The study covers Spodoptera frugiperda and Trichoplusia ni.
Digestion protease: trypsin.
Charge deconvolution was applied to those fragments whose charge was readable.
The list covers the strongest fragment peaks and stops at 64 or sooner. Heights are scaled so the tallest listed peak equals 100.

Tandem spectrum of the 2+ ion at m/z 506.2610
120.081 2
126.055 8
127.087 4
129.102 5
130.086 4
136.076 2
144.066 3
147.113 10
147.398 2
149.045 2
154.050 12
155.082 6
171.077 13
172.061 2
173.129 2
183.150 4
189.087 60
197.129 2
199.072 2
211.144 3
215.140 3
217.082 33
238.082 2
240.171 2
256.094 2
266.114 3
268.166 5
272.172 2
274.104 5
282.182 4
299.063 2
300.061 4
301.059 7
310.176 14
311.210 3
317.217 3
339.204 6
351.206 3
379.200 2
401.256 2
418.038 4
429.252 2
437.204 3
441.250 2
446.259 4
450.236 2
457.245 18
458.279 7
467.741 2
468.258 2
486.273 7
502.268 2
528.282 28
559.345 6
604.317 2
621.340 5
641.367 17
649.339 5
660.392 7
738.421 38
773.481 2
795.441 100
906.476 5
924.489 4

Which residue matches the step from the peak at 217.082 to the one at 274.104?
Observed difference: 57.022. Matching residue: glycine (G). Residue mass: 57.021.

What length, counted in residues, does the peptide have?
9 amino acid residues.

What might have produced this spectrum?
* SEGPLAFYK (confidence 99%)

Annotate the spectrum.
y(1) +K at 147.11; y(2) +Y at 310.18; y(3) +F at 457.25; y(4) +A at 528.28; y(5) +L at 641.37; y(6) +P at 738.42; y(7) +G at 795.44; y(8) +E at 924.49; b(2) +SE at 217.08; b(3) +G at 274.10; y(1)-H2O at 129.10; y(1)-NH3 at 130.09; y(8)-H2O at 906.48; b(2)-H2O at 199.07; b(3)-H2O at 256.09; a(2) at 189.09; int. GP-CO at 127.09; int. GP at 155.08; int. PL-CO at 183.15; int. PL at 211.14; int. GPL at 268.17; int. PLA at 282.18; int. GPLA at 339.20; int. PLAF at 429.25; immonium F at 120.08; immonium Y at 136.08

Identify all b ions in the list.
b2 and b3.

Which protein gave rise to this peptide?
Citrate transport protein (LOC113503099, A0A7E5WJ42, Trichoplusia ni), residues 277 to 285.